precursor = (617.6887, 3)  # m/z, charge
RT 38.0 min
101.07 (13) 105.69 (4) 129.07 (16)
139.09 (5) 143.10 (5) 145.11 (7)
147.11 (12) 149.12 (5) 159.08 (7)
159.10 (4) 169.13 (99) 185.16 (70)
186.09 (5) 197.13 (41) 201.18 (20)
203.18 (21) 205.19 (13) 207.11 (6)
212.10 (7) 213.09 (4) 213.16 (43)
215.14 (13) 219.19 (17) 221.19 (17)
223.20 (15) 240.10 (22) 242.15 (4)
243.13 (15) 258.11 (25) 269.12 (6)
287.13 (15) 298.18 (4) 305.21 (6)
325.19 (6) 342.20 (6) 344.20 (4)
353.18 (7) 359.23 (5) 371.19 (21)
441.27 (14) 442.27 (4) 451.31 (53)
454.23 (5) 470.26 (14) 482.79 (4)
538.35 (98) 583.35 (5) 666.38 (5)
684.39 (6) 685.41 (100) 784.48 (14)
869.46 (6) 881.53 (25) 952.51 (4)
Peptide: VLEQLTGQTPVFSK[iTRAQ8plex] (confidence 0.99)
Calculated mass: 1850.0456 Da; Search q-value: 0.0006; Measured neutral mass: 1850.044 Da; Residues the ladder does not order: V1-L2, G7-Q8
Peaks accounted for:
- 101.07: imm(Q)
- 159.08: TG internal
- 169.13: PV-CO internal
- 185.16: a2
- 186.09: GQ internal
- 197.13: PV internal
- 213.16: b2
- 215.14: LT internal
- 242.15: QL internal
- 243.13: LE internal
- 269.12: TGQ-H2O internal
- 287.13: TGQ internal
- 298.18: TPV internal
- 305.21: intact tag
- 342.20: b3
- 344.20: PVF internal
- 371.19: LEQ internal
- 441.27: y5++
- 451.31: y1
- 470.26: b4
- 482.79: y6-H2O++
- 538.35: y2
- 583.35: b5
- 666.38: b6-H2O
- 684.39: b6
- 685.41: y3
- 784.48: y4
- 869.46: b8
- 881.53: y5
- 952.51: b9-H2O

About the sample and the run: Proteolysis: trypsin. The spectra were recorded on Q Exactive.